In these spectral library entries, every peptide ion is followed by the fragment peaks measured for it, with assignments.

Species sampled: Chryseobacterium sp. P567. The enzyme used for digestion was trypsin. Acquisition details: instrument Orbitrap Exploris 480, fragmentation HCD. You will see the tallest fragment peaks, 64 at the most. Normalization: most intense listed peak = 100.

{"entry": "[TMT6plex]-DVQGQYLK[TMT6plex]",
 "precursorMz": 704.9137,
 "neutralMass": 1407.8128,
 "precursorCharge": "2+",
 "msms": {"110.071": 3, "120.174": 3, "136.076": [4, "Imm-Y"], "139.079": 5, "173.149": 5, "175.119": 4, "175.156": 5, "176.160": 6, "186.088": [3, "int. QG"], "186.153": 3, "188.159": 8, "202.078": 27, "229.167": 5, "230.170": [100, "whole tag"], "247.197": 3, "248.180": 7, "273.212": 12, "300.240": 3, "301.243": 21, "329.239": 25, "345.197": [77, "b_1"], "349.151": [4, "int. GQY"], "376.276": [57, "y_1"], "416.271": [25, "a_2"], "444.265": [42, "b_2"], "461.291": 3, "489.360": [30, "y_2"], "541.282": 3, "544.329": [11, "a_3"], "572.324": [42, "b_3"], "626.407": 4, "629.345": [19, "b_4"], "646.371": 6, "652.423": [35, "y_3"], "654.277": 3, "671.302": 5, "672.874": 7, "680.379": 3, "695.909": [13, "parent-H2O^2+"], "696.401": [35, "parent-NH3^2+"], "729.408": [16, "a_5"], "739.492": 3, "757.403": [48, "b_5"], "763.458": [4, "y_4-NH3"], "780.479": [9, "y_4"], "837.502": [52, "y_5"], "885.437": 3, "892.469": [12, "a_6"], "920.466": [43, "b_6"], "947.546": 4, "948.533": [10, "y_6-NH3"], "965.561": [31, "y_6"], "1005.556": [6, "a_7"], "1033.551": [30, "b_7"], "1051.565": 9, "1064.637": [26, "y_7"], "1081.556": 53, "1162.635": 4, "1179.657": 21, "1233.676": 8, "1234.666": 10, "1236.674": 5, "1250.693": 41, "1251.693": 97}}
Match confidence: 0.99